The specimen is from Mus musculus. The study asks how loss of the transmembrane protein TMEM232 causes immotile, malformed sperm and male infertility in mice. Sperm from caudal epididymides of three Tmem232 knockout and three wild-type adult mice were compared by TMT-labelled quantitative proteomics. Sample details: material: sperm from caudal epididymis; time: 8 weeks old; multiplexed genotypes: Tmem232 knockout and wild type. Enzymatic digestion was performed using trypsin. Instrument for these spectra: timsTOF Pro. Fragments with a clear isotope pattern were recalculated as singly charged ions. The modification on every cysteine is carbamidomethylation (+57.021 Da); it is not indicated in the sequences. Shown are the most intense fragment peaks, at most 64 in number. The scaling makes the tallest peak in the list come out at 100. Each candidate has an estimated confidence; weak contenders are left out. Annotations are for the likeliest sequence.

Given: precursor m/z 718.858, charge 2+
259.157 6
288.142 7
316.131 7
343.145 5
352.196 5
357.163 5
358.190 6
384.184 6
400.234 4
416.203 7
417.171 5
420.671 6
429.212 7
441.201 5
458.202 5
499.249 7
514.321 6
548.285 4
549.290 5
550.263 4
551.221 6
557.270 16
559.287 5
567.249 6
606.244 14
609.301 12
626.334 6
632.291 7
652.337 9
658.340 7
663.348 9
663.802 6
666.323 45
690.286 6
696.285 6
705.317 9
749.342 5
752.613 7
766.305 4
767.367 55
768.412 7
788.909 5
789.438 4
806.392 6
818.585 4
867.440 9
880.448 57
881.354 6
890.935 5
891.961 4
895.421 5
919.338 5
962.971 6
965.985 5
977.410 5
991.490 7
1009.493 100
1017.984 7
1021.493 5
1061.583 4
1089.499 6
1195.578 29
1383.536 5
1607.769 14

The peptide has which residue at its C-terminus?
The residue is arginine (R).

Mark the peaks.
609.301 y5, 666.323 y6, 767.367 y7, 384.184 y7++, 880.448 y8, 1009.493 y9, 1195.578 y10, 557.270 b5, 991.490 y9-H2O, 652.337 b6-H2O, 316.131 internal WE, 429.212 internal WEI

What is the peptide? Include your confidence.
AAVWEITGAEFSR
Estimated confidence: firm

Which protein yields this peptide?
DNA ligase 3 (Lig3, P97386), residues 784 to 796.

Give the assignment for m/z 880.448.
At m/z 880.448 the ion is y8, which denotes the last 8 residues (ITGAEFSR), charge 1+.